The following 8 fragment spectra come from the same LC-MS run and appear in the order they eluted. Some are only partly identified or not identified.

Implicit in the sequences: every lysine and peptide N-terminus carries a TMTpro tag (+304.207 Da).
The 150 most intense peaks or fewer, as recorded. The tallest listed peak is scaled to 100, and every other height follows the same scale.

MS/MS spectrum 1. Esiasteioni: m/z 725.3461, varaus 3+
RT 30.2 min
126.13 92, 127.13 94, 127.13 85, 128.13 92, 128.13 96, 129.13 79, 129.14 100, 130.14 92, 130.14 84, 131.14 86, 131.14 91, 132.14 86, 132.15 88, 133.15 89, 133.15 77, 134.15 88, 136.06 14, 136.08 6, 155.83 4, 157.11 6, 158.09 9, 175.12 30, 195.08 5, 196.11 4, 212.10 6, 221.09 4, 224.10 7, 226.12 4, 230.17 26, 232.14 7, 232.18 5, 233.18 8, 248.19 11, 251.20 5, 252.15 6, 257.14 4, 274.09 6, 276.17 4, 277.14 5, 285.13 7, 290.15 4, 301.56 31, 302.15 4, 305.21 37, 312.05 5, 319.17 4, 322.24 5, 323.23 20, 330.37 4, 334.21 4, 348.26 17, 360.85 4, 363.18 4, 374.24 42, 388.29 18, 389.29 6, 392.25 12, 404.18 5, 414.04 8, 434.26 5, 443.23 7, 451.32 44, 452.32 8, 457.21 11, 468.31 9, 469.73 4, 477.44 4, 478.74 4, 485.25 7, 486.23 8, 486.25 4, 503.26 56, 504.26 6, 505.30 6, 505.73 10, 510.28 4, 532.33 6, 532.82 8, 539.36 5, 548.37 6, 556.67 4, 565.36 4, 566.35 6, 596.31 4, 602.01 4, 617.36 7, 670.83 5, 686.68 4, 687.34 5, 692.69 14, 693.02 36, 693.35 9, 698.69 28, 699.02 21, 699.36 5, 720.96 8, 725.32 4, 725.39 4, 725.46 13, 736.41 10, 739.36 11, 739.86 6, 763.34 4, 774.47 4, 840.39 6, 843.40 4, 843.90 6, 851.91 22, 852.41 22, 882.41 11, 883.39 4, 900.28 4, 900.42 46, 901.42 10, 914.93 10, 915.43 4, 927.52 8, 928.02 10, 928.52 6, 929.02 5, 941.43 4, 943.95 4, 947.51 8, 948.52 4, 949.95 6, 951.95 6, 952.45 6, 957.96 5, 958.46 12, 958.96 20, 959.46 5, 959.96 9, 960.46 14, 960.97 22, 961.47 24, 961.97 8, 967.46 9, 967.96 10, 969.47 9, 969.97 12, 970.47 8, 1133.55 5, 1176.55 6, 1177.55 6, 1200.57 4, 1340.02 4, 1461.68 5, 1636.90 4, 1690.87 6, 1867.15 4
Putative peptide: S[Phospho]PQHFHRPGNEPSSGR
Chance of being right: 99%
Matched peaks: reporter ion = 126.13, reporter ion = 127.13, reporter ion = 127.13, reporter ion = 128.13, reporter ion = 128.13, reporter ion = 129.13, reporter ion = 129.14, reporter ion = 130.14, reporter ion = 130.14, reporter ion = 131.14, reporter ion = 131.14, reporter ion = 132.14, reporter ion = 132.15, reporter ion = 133.15, reporter ion = 133.15, reporter ion = 134.15, y1-18 = 157.11, y1-17 = 158.09, y1 = 175.12, y2 = 232.14, y3-17 = 302.15, intact tag = 305.21, y3 = 319.17, internal-PQH = 363.18, y5-18 = 485.25, y5-17 = 486.23, y5-18 M+1 = 486.25, y5 = 503.26, y5 M+1 = 504.26, y12(2+) = 670.83, p-98(3+) = 692.69, b4-98 = 736.41, y13(2+) = 739.36, y13(2+) M+1 = 739.86, y15-17(2+) = 843.40, y15-17(2+) M+1 = 843.90, y15(2+) = 851.91, y15(2+) M+1 = 852.41, y9-18 = 882.41, y9-17 = 883.39, y9 = 900.42, y9 M+1 = 901.42, y11-17 = 1176.55, y11-17 M+1 = 1177.55

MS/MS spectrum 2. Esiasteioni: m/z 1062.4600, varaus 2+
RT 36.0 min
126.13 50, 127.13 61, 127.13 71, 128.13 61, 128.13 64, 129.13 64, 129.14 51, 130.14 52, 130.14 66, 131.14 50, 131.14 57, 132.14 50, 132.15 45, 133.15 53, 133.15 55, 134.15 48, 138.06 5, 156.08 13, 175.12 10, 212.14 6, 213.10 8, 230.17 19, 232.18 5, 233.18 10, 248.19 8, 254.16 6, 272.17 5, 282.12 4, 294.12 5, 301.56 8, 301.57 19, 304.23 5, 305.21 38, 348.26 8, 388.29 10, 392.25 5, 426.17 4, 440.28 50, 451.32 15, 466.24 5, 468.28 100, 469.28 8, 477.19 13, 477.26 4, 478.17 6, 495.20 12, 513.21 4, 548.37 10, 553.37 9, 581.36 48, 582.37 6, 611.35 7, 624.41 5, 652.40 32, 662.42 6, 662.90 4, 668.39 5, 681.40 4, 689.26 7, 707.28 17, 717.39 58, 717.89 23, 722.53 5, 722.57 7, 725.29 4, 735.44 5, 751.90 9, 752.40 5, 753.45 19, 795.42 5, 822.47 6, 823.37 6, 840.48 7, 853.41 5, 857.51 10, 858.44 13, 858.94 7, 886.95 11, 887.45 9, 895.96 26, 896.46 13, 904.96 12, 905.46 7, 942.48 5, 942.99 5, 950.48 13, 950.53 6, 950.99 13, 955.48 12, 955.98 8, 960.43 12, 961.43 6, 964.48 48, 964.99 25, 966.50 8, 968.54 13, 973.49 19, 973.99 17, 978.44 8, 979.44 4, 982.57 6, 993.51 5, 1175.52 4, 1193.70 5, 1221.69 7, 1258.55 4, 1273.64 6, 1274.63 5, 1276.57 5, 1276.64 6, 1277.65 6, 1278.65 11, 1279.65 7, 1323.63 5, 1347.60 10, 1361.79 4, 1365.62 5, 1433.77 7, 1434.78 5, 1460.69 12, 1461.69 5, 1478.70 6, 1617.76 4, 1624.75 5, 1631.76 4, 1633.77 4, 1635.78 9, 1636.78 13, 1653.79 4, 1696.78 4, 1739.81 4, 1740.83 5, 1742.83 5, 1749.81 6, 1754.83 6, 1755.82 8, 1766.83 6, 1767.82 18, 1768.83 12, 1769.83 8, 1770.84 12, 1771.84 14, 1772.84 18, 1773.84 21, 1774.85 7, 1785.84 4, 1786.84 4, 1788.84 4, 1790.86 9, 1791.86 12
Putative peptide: YLATSQPRPDS[Phospho]SGS[Phospho]GH
Chance of being right: 85%
Other possibilities: YLATSQPRPDS[Phospho]S[Phospho]GSGH (10%)
Too few site-determining ions to place the modification firmly.
Matched peaks, taking the likeliest candidate: reporter ion = 126.13, reporter ion = 127.13, reporter ion = 127.13, reporter ion = 128.13, reporter ion = 128.13, reporter ion = 129.13, reporter ion = 129.14, reporter ion = 130.14, reporter ion = 130.14, reporter ion = 131.14, reporter ion = 131.14, reporter ion = 132.14, reporter ion = 132.15, reporter ion = 133.15, reporter ion = 133.15, reporter ion = 134.15, y1 = 156.08, y2 = 213.10, y3-98 = 282.12, intact tag = 305.21, y5-98 = 426.17, a1 = 440.28, internal-PRPD = 466.24, b1 = 468.28, b1 M+1 = 469.28, a2 = 553.37, b2 = 581.36, b2 M+1 = 582.37, b8(2+) = 611.35, a3 = 624.41, b3 = 652.40, b10(2+) = 717.39, b10(2+) M+1 = 717.89, b4-18 = 735.44, b11-98(2+) = 751.90, b11-98(2+) M+1 = 752.40, b4 = 753.45, b12-98(2+) = 795.42, b5-18 = 822.47, b5 = 840.48, b6-18 = 950.53, b6 = 968.54, a8 = 1193.70, b8 = 1221.69, b10 = 1433.77, b10 M+1 = 1434.78

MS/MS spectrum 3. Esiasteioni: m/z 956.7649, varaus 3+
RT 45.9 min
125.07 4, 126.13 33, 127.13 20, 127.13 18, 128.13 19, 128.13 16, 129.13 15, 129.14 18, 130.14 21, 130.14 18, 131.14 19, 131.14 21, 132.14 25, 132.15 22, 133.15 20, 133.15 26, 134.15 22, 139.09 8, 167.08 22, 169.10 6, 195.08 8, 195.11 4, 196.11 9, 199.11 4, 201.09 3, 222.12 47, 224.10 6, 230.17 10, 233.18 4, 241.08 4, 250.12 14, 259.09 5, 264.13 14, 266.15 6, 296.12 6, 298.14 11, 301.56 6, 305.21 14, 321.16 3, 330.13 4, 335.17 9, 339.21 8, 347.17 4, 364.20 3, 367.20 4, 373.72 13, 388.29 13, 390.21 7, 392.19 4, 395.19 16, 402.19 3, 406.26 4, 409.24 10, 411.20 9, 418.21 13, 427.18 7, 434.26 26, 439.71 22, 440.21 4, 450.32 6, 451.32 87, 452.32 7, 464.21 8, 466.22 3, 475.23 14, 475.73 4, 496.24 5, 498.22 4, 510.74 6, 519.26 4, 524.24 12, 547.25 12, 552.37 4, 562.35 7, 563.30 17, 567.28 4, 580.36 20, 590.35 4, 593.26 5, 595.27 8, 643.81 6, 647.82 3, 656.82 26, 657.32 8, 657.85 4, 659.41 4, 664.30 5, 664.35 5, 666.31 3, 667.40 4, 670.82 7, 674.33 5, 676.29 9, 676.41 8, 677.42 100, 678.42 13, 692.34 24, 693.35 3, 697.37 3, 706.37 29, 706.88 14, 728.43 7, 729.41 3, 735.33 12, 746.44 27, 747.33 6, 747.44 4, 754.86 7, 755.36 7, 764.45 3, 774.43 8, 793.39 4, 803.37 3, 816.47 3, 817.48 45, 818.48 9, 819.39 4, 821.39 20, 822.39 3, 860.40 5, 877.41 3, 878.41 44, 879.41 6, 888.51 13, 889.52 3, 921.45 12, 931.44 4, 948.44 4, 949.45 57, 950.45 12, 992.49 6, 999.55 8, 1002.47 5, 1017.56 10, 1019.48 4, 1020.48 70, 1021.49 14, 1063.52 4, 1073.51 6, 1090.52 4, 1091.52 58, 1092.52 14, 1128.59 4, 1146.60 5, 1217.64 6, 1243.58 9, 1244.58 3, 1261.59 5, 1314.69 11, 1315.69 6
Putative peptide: EEEEGAAATS[Phospho]PPAEEAAS[Phospho]PEK
Chance of being right: 95%
Other possibilities: EEEEGAAAT[Phospho]SPPAEEAAS[Phospho]PEK (5%)
Too few site-determining ions to place the modification firmly.
Matched peaks, taking the likeliest candidate: reporter ion = 126.13, reporter ion = 127.13, reporter ion = 127.13, reporter ion = 128.13, reporter ion = 128.13, reporter ion = 129.13, reporter ion = 129.14, reporter ion = 130.14, reporter ion = 130.14, reporter ion = 131.14, reporter ion = 131.14, reporter ion = 132.14, reporter ion = 132.15, reporter ion = 133.15, reporter ion = 133.15, reporter ion = 134.15, internal-PA = 169.10, internal-PP = 195.11, internal-AE = 201.09, internal-EE-18 = 241.08, internal-EE = 259.09, internal-PPA = 266.15, internal-PAE = 298.14, intact tag = 305.21, internal-AEE = 330.13, y3(2+) = 339.21, y4-98(2+) = 373.72, internal-PPAE = 395.19, a1 = 406.26, y5-98(2+) = 409.24, internal-PAEE = 427.18, b1 = 434.26, y1 = 451.32, y1 M+1 = 452.32, internal-PAEEA = 498.22, internal-PPAEE = 524.24, y2-18 = 562.35, b2 = 563.30, y2 = 580.36, internal-PPAEEA = 595.27, y10-98(2+) = 657.85, y3-18 = 659.41, a3 = 664.35, b3-18 = 674.33, y3 = 677.42, y3 M+1 = 678.42, b3 = 692.34, b3 M+1 = 693.35, y11-98(2+) = 706.37, y11-98(2+) M+1 = 706.88, y4-98 = 746.44, y4-98 M+1 = 747.44, y11(2+) = 755.36, a4 = 793.39, b4-18 = 803.37, y5-98 = 817.48, y5-98 M+1 = 818.48, b4 = 821.39, b4 M+1 = 822.39, b5-18 = 860.40, b5 = 878.41, b5 M+1 = 879.41, y6-98 = 888.51, y6-98 M+1 = 889.52, a6 = 921.45, b6-18 = 931.44, b6 = 949.45, b6 M+1 = 950.45, a7 = 992.49, b7-18 = 1002.47, y7-98 = 1017.56, b7 = 1020.48, b7 M+1 = 1021.49, a8 = 1063.52, b8-18 = 1073.51, b8 = 1091.52, b8 M+1 = 1092.52, y8-98 = 1146.60, y9-98 = 1217.64, b10-98 = 1261.59, y10-98 = 1314.69, y10-98 M+1 = 1315.69

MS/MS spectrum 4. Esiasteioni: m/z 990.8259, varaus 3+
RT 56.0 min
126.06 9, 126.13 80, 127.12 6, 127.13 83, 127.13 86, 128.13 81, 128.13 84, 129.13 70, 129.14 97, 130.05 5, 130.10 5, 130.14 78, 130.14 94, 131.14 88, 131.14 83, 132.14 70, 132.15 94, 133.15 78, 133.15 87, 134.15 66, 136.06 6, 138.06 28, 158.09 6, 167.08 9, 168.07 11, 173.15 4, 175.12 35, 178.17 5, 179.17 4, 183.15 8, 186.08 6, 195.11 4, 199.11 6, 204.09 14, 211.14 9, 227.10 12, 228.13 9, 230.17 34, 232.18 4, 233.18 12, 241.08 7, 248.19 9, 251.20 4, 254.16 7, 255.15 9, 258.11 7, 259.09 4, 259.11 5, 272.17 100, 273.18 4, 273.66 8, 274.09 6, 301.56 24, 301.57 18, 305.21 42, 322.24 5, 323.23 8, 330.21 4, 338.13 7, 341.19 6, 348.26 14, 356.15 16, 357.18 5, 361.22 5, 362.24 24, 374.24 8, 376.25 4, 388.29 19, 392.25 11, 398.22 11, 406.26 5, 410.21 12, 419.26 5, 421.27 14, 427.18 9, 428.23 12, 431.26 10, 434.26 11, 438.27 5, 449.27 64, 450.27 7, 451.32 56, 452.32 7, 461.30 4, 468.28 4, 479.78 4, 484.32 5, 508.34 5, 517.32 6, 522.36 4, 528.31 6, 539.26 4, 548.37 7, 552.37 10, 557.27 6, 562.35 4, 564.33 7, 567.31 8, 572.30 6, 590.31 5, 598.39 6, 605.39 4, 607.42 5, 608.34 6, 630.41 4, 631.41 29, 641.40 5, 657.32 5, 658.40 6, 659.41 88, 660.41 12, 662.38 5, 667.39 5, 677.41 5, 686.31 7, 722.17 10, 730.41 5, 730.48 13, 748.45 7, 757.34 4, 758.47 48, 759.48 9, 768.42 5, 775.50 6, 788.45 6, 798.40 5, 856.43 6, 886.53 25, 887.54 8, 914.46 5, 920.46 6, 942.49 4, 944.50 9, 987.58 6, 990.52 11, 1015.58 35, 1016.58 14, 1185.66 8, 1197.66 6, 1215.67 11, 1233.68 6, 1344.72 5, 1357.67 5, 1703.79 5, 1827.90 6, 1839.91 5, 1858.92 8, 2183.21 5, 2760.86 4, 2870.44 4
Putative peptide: GSPIVQEPEEASEPKEESS[Phospho]PR
Chance of being right: 98%
Matched peaks: reporter ion = 126.13, reporter ion = 127.12, reporter ion = 127.13, reporter ion = 127.13, reporter ion = 128.13, reporter ion = 128.13, reporter ion = 129.13, reporter ion = 129.14, reporter ion = 130.14, reporter ion = 130.14, reporter ion = 131.14, reporter ion = 131.14, reporter ion = 132.14, reporter ion = 132.15, reporter ion = 133.15, reporter ion = 133.15, reporter ion = 134.15, y1-17 = 158.09, y1 = 175.12, internal-PI-28 = 183.15, internal-EP-28 = 199.11, internal-PI = 211.14, internal-EP = 227.10, internal-VQ = 228.13, internal-EE-18 = 241.08, y2-18 = 254.16, y2-17 = 255.15, internal-QE = 258.11, internal-EE = 259.09, y2 = 272.17, y2 M+1 = 273.18, intact tag = 305.21, internal-EPE-18 = 338.13, y3-98 = 341.19, internal-EPE = 356.15, internal-VQE = 357.18, b1 = 362.24, a2 = 421.27, internal-PEEA = 427.18, y4-98 = 428.23, b2-18 = 431.26, internal-PIVQ = 438.27, b2 = 449.27, b2 M+1 = 450.27, b3-18 = 528.31, y5-98 = 557.27, internal-KE = 562.35, internal-PIVQE = 567.31, y8-98(2+) = 608.34, a4 = 631.41, b4-18 = 641.40, y8(2+) = 657.32, b4 = 659.41, b4 M+1 = 660.41, y6-98 = 686.31, a5 = 730.48, b5 = 758.47, b5 M+1 = 759.48, internal-EPKE = 788.45, b6 = 886.53, b6 M+1 = 887.54, a7 = 987.58, b7 = 1015.58, b7 M+1 = 1016.58, y8-98 = 1215.67, y9-98 = 1344.72

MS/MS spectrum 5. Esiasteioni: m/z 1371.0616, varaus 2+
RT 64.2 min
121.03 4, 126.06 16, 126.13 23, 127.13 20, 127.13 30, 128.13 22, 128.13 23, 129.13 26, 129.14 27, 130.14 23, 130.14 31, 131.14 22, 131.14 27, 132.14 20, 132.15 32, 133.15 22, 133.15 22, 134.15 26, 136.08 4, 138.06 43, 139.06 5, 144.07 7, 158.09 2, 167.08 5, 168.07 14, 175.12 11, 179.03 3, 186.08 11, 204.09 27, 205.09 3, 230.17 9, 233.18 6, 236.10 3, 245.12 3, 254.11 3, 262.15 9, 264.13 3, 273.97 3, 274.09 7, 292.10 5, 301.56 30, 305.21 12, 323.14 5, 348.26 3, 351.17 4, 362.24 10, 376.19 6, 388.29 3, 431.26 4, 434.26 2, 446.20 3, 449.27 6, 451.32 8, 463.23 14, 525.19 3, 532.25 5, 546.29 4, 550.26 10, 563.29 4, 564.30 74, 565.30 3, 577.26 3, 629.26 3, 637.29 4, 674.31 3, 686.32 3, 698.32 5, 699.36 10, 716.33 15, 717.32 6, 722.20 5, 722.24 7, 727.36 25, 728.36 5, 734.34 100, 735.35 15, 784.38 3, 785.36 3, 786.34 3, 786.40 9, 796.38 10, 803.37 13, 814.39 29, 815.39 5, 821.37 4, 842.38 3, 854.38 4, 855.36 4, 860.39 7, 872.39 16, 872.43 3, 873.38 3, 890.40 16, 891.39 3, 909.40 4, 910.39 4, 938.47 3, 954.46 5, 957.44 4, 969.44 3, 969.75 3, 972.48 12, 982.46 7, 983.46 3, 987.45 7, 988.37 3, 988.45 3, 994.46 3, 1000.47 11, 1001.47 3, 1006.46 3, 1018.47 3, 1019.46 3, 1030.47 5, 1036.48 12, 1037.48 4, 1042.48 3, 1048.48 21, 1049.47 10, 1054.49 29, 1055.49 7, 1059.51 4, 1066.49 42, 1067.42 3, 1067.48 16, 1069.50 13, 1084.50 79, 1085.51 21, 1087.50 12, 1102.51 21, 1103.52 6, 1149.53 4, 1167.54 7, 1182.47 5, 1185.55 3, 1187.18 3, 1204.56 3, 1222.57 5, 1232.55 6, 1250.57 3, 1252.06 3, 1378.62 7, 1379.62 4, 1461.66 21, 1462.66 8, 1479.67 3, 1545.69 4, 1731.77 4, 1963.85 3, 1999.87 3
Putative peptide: GSDYSWSYQT[Phospho]PPSS[Phospho]PSSSNSR
Chance of being right: 85%
Other possibilities: GSDYSWSYQT[Phospho]PPS[Phospho]SPSSSNSR (15%)
Too few site-determining ions to place the modification firmly.
Matched peaks, taking the likeliest candidate: reporter ion = 126.13, reporter ion = 127.13, reporter ion = 127.13, reporter ion = 128.13, reporter ion = 128.13, reporter ion = 129.13, reporter ion = 129.14, reporter ion = 130.14, reporter ion = 130.14, reporter ion = 131.14, reporter ion = 131.14, reporter ion = 132.14, reporter ion = 132.15, reporter ion = 133.15, reporter ion = 133.15, reporter ion = 134.15, Y immonium = 136.08, y1-17 = 158.09, y1 = 175.12, y2-17 = 245.12, y2 = 262.15, intact tag = 305.21, b1 = 362.24, y3 = 376.19, b2-18 = 431.26, y4-17 = 446.20, b2 = 449.27, y4 = 463.23, y5-18 = 532.25, b3-18 = 546.29, y5 = 550.26, b3 = 564.30, b3 M+1 = 565.30, y6 = 637.29, a4 = 699.36, y7-18 = 716.33, y7-17 = 717.32, b4 = 727.36, b4 M+1 = 728.36, y7 = 734.34, y7 M+1 = 735.35, a5 = 786.40, b5-18 = 796.38, y8-98 = 803.37, b5 = 814.39, b5 M+1 = 815.39, y9-98 = 890.40, a6 = 972.48, b6-18 = 982.46, b6-18 M+1 = 983.46, y10-98 = 987.45, y9 = 988.37, y10-98 M+1 = 988.45, b6 = 1000.47, b6 M+1 = 1001.47, a7 = 1059.51, y10-18 = 1067.42, b7-18 = 1069.50, y11-98 = 1084.50, y11-98 M+1 = 1085.51, b7 = 1087.50, y11 = 1182.47, a8 = 1222.57, b8-18 = 1232.55, b8 = 1250.57, b9 = 1378.62, b9 M+1 = 1379.62, b10-98 = 1461.66, b10-98 M+1 = 1462.66

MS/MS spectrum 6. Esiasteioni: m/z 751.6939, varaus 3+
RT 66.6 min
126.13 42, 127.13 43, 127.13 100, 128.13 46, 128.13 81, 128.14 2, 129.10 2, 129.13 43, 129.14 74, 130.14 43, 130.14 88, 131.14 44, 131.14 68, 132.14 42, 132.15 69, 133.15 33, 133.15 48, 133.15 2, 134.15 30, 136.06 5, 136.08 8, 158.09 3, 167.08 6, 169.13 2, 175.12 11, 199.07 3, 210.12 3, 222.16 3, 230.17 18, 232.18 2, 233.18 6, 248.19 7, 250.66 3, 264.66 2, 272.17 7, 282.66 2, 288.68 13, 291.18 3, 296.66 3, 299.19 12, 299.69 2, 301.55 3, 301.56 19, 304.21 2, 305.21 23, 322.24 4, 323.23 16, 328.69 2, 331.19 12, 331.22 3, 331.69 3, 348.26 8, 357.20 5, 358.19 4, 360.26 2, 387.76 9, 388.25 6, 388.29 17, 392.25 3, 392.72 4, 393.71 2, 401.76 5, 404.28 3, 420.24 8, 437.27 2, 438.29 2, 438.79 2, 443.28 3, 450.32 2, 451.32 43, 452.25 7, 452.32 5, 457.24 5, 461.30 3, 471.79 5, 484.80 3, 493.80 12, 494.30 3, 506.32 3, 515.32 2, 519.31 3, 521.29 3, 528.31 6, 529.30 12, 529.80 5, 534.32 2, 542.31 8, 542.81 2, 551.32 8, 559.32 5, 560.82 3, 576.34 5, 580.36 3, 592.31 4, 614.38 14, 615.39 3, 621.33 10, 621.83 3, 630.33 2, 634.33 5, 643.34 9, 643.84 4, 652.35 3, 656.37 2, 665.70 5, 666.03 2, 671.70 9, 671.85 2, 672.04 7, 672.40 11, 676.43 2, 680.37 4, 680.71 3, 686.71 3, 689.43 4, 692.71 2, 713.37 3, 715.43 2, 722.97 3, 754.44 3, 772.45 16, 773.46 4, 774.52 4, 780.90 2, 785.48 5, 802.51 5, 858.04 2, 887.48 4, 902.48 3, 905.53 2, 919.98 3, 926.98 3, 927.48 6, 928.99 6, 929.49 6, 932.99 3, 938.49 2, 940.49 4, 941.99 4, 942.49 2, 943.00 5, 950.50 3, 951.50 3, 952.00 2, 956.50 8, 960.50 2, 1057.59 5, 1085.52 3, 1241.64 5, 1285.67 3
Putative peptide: DRLIT[Phospho]TDS[Phospho]DGTYK
Chance of being right: 85%
Other possibilities: DRLITT[Phospho]DS[Phospho]DGTYK (15%)
Too few site-determining ions to place the modification firmly.
Matched peaks, taking the likeliest candidate: reporter ion = 126.13, reporter ion = 127.13, reporter ion = 127.13, reporter ion = 128.13, reporter ion = 128.13, reporter ion = 128.14, reporter ion = 129.13, reporter ion = 129.14, reporter ion = 130.14, reporter ion = 130.14, reporter ion = 131.14, reporter ion = 131.14, reporter ion = 132.14, reporter ion = 132.15, reporter ion = 133.15, reporter ion = 133.15, reporter ion = 133.15, reporter ion = 134.15, Y immonium = 136.08, b2(2+) = 288.68, intact tag = 305.21, a1 = 392.25, b4(2+) = 401.76, b1 = 420.24, b5-98(2+) = 443.28, y1 = 451.32, y1 M+1 = 452.32, b6-98(2+) = 493.80, b6-98(2+) M+1 = 494.30, b7-98(2+) = 551.32, b2-17 = 559.32, b2 = 576.34, y2 = 614.38, y2 M+1 = 615.39, b3-17 = 672.40, b3 = 689.43, y3 = 715.43, y4-18 = 754.44, y4 = 772.45, y4 M+1 = 773.46, a4 = 774.52, b4-17 = 785.48, b4 = 802.51, y5 = 887.48, y6-98 = 956.50

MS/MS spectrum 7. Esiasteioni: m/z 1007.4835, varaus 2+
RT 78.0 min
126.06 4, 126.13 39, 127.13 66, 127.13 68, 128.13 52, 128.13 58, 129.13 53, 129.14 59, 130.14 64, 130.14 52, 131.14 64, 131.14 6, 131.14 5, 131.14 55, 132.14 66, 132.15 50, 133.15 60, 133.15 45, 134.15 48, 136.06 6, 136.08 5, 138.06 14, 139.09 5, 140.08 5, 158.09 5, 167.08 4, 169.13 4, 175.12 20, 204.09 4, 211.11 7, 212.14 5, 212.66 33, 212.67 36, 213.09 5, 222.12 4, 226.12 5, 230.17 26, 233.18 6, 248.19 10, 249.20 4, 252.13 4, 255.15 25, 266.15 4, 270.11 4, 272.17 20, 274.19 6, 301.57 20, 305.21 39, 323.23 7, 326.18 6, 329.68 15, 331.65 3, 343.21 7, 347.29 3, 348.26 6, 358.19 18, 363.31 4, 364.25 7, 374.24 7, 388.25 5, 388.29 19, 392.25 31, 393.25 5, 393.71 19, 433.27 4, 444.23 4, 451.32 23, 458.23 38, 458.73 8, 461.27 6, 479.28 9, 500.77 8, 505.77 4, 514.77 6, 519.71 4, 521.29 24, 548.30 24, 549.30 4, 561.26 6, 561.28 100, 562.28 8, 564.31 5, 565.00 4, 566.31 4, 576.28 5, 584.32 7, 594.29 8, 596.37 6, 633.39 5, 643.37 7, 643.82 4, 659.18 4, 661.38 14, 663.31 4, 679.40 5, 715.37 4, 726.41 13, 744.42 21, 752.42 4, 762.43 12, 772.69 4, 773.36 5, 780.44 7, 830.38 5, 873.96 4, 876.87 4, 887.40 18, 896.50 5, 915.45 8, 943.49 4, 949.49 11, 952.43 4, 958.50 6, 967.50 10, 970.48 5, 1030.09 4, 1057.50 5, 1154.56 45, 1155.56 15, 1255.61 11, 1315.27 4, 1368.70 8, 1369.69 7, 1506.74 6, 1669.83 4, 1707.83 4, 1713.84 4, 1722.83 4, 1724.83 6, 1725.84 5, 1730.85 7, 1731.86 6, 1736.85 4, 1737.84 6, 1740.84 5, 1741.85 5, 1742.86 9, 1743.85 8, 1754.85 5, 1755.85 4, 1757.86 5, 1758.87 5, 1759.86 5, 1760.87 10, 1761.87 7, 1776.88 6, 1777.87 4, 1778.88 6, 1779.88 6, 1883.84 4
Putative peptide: SSSLT[Phospho]PGLGGPDSMAPR
Chance of being right: 80%
Other possibilities: SSS[Phospho]LTPGLGGPDSMAPR (20%)
Too few site-determining ions to place the modification firmly.
Matched peaks, taking the likeliest candidate: reporter ion = 126.13, reporter ion = 127.13, reporter ion = 127.13, reporter ion = 128.13, reporter ion = 128.13, reporter ion = 129.13, reporter ion = 129.14, reporter ion = 130.14, reporter ion = 130.14, reporter ion = 131.14, reporter ion = 131.14, reporter ion = 131.14, reporter ion = 131.14, reporter ion = 132.14, reporter ion = 132.15, reporter ion = 133.15, reporter ion = 133.15, reporter ion = 134.15, y1-17 = 158.09, y1 = 175.12, y2-17 = 255.15, internal-GPD = 270.11, y2 = 272.17, intact tag = 305.21, y3-17 = 326.18, y3 = 343.21, a1 = 364.25, b1 = 392.25, b1 M+1 = 393.25, b2-18 = 461.27, b2 = 479.28, b3-18 = 548.30, b3-18 M+1 = 549.30, y5 = 561.28, y5 M+1 = 562.28, b3 = 566.31, b4-18 = 661.38, b4 = 679.40, b5-98 = 762.43, y7 = 773.36, y8 = 830.38, y9 = 887.40, p-98(2+) = 958.50, y11 = 1057.50, y12 = 1154.56, y12 M+1 = 1155.56

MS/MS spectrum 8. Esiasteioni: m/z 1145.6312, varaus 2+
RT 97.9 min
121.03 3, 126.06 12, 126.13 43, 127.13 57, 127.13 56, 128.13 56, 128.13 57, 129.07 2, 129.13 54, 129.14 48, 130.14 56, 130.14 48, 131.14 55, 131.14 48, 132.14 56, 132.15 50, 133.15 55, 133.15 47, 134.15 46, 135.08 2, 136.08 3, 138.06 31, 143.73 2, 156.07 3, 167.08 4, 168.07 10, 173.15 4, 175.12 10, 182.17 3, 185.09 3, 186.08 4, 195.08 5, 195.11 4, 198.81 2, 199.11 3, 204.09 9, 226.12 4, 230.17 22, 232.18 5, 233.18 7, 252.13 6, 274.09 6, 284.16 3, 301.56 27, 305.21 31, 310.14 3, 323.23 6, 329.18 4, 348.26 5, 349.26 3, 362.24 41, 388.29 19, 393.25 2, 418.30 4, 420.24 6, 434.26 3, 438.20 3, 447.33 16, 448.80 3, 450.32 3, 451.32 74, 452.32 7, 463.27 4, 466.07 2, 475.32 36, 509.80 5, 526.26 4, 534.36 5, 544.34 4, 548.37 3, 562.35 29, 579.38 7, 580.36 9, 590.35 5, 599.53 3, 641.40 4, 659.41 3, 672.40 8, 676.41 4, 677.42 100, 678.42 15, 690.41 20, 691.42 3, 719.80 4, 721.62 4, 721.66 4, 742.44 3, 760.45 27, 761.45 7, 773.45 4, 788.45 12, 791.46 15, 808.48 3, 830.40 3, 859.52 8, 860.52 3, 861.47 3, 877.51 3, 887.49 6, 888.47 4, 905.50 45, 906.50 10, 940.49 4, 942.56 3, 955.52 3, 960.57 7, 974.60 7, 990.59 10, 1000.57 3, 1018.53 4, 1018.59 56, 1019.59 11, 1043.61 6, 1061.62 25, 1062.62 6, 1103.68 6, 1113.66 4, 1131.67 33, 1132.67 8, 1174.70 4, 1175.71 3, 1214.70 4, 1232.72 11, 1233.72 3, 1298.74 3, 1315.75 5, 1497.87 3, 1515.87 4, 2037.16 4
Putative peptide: GISQTNLITTVT[Phospho]PEK
Chance of being right: 98%
Matched peaks: reporter ion = 126.13, reporter ion = 127.13, reporter ion = 127.13, reporter ion = 128.13, reporter ion = 128.13, reporter ion = 129.13, reporter ion = 129.14, reporter ion = 130.14, reporter ion = 130.14, reporter ion = 131.14, reporter ion = 131.14, reporter ion = 132.14, reporter ion = 132.15, reporter ion = 133.15, reporter ion = 133.15, reporter ion = 134.15, intact tag = 305.21, internal-ISQ = 329.18, b1 = 362.24, a2 = 447.33, y1 = 451.32, y1 M+1 = 452.32, b2 = 475.32, a3 = 534.36, b3-18 = 544.34, b3 = 562.35, y2 = 580.36, y3-18 = 659.41, b4-18 = 672.40, y3 = 677.42, y3 M+1 = 678.42, b4 = 690.41, b4 M+1 = 691.42, y4-98 = 760.45, y4-98 M+1 = 761.45, b5-18 = 773.45, b5 = 791.46, y5-98 = 859.52, y5-98 M+1 = 860.52, a6 = 877.51, b6-18 = 887.49, b6-17 = 888.47, b6 = 905.50, b6 M+1 = 906.50, y6-98 = 960.57, a7 = 990.59, b7-18 = 1000.57, b7 = 1018.59, b7 M+1 = 1019.59, y7-98 = 1061.62, y7-98 M+1 = 1062.62, a8 = 1103.68, b8-18 = 1113.66, b8 = 1131.67, b8 M+1 = 1132.67, y8-98 = 1174.70, y8-98 M+1 = 1175.71, b9-18 = 1214.70, b9 = 1232.72, b9 M+1 = 1233.72, b10-18 = 1315.75, b12-98 = 1515.87

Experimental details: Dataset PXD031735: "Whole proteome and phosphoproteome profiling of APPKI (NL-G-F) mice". The biological source of the sample is Mus musculus. Recorded for this sample: material: brain. Enzymatic digestion was performed using trypsin. Instrument used: Q Exactive HF. Fragmentation used: HCD.